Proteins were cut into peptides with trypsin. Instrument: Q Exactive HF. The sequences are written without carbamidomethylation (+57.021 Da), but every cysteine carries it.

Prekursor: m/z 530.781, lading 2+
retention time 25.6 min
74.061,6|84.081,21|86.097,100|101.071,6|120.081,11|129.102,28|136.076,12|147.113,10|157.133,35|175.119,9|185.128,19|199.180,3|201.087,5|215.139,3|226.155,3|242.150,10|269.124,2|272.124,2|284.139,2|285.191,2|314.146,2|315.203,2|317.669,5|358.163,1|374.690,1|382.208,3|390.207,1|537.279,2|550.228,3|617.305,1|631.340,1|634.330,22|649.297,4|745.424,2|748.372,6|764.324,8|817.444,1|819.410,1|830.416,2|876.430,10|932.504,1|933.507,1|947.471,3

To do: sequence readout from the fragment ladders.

From precursor m/z 530.781 and charge 2+, the neutral mass comes to 1059.547 Da.

y series | from C-terminus | start H2O + H+ (19.018):
y1 175.119: +156.101 = R
y3 390.207: +215.088 = tentatively N + T, or Q + S, order unknown
y4 537.279: +147.072 = F
y5 634.330: +97.051 = P
y6 748.372: +114.042 = N
y7 819.410: +71.038 = A
y8 876.430: +57.020 = G
y9 947.471: +71.041 = A
Delta mass, final y ion to intact peptide (MH+): 113.08 = L/I

From a start of one proton (1.007), the b ions read from the N-terminal end:
b2 185.128: +184.121 = tentatively A + L/I, order unknown
b3 242.150: +57.022 = G

Sequence with mass gaps: LAGANPF[gap 215.088]R. Read L as L or I.

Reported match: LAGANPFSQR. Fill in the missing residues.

SQ accounts for the 215.088 gap (calc. 215.091).
Calculated mass 1059.546 Da; observed 1059.547 Da.

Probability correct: 99%
Peak labels:
86.097: imm(L/I)
101.071: imm(Q)
120.081: imm(F)
157.133: a2
175.119: y1
185.128: b2
242.150: b3
314.146: int. AGAN
317.669: y5++
374.690: y6++
390.207: y3
537.279: y4
617.305: y5-NH3
634.330: y5
748.372: y6
819.410: y7
876.430: y8
947.471: y9